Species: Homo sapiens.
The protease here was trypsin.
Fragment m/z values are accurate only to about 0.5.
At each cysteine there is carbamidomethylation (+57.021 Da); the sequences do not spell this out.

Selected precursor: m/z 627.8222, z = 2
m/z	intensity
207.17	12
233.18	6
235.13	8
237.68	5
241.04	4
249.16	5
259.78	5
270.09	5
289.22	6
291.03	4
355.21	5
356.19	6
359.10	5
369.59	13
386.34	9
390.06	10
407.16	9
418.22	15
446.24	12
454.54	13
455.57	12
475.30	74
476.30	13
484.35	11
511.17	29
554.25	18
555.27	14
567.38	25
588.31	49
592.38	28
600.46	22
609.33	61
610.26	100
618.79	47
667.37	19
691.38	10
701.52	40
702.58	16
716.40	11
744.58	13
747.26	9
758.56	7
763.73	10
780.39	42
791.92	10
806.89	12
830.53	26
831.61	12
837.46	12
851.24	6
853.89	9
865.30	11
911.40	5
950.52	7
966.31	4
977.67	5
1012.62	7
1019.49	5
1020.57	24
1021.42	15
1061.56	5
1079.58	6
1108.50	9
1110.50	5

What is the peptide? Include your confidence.
SFW[+3.9949]ELIGEAAK - highly likely

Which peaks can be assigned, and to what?
207.17 a2
235.13 b2
289.22 y3
407.16 b3-H2O
418.22 y4
475.30 y5
476.30 y5 isotope
554.25 b4
588.31 y6
618.79 p-H2O++
667.37 b5
701.52 y7
702.58 y7 isotope
780.39 b6
830.53 y8
831.61 y8 isotope
837.46 b7
1019.49 b9-H2O
1020.57 y9
1021.42 y9 isotope
1108.50 b10

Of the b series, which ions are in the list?
b2, b4, b5, b6, b7 and b10.

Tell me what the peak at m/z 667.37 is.
The peak at m/z 667.37 belongs to b5, i.e. the first 5 residues (SFWEL), charge 1+.

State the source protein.
Protein S100-A14 (S100A14, Q9HCY8), residues 83 to 93.